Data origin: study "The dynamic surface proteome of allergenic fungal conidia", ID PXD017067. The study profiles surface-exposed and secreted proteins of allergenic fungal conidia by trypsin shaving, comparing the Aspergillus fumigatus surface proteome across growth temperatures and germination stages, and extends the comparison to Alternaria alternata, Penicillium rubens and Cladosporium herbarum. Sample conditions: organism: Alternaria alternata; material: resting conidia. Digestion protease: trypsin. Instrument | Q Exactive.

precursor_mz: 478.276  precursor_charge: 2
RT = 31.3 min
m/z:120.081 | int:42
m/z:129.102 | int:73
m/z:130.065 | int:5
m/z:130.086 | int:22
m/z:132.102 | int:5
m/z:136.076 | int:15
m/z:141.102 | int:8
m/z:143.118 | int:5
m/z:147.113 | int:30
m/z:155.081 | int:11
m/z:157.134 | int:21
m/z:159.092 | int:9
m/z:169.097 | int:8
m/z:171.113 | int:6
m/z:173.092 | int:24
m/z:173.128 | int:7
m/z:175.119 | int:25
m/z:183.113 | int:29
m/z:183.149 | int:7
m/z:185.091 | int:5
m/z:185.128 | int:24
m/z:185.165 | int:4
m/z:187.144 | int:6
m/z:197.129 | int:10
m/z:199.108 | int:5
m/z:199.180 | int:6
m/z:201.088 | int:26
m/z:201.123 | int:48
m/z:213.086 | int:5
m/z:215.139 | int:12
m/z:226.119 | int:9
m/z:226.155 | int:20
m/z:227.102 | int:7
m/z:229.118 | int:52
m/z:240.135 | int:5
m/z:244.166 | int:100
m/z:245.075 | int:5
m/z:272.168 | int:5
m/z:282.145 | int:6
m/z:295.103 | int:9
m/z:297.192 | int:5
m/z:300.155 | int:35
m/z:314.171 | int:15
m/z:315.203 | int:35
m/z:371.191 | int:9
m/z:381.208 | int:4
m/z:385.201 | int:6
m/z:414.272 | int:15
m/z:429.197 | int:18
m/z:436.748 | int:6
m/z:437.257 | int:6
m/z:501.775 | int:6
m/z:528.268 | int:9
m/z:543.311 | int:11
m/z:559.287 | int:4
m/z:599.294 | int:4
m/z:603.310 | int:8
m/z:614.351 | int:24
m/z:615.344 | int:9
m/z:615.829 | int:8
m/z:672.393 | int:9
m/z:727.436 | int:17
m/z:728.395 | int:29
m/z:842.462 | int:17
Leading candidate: IDLAEVAPK (confidence 0.99)
Calculated mass: 954.5386 Da; Cleavages seen: 8 of 8; Neutral mass: 954.537 Da; Cleavage: one end was not made by the enzyme; Residues whose order the peaks leave open: none
Interpreted peaks: 244.166: y2; 129.102: y1-H2O; 229.118: b2; 201.123: a2; 315.203: y3; 300.155: int DLA; 147.113: y1; 614.351: y6; 130.086: y1-NH3; 226.155: y2-H2O; 429.197: int DLAE; 842.462: y8; 727.436: y7; 414.272: y4; 314.171: int LAE; 543.311: y5; 371.191: int AEVA; 297.192: y3-H2O